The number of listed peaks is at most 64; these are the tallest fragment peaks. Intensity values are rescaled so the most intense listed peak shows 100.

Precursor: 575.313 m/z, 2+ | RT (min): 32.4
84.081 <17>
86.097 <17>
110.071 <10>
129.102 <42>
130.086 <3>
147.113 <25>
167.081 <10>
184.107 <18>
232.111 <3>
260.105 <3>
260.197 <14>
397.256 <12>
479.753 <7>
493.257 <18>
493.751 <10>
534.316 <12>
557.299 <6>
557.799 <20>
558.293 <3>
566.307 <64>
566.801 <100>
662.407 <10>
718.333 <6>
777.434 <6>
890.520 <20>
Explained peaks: [(147.113, "y1 +K"), (260.197, "y2 +L"), (397.256, "y3 +H"), (534.316, "y4 +H"), (662.407, "y5 +K"), (777.434, "y6 +D"), (890.520, "y7 +L"), (260.105, "b2 +QM"), (129.102, "y1-H2O"), (130.086, "y1-NH3"), (493.257, "b8-H2O^2"), (493.751, "b8-NH3^2"), (232.111, "a2"), (566.307, "prec-H2O^2"), (566.801, "prec-NH3^2"), (84.081, "K-NH3 immonium"), (86.097, "L/I immonium"), (110.071, "H immonium")]
Sequence: QMLDKHHLK
Certainty: 0.99
Modifications: none
Chemical formula: C50H84N16O13S
Monoisotopic mass: 1148.6124 Da
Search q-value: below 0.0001
Protein: Signal transduction protein (PP_5311, Q88C72)
Organism: Pseudomonas putida
Observed mass: 1148.611 Da
Order not fixed by the main ion series: Q1-M2

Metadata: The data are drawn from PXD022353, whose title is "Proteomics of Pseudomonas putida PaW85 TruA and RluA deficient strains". The analysed material came from Pseudomonas putida KT2440. Recorded for this sample: strain: PaW85 (KT2440 isogenic); material: whole cells; genotype: wild type; medium: M9 glucose + casamino acids; time: mid-log phase. Proteins were cut into peptides with trypsin. The instrument was LTQ Orbitrap XL.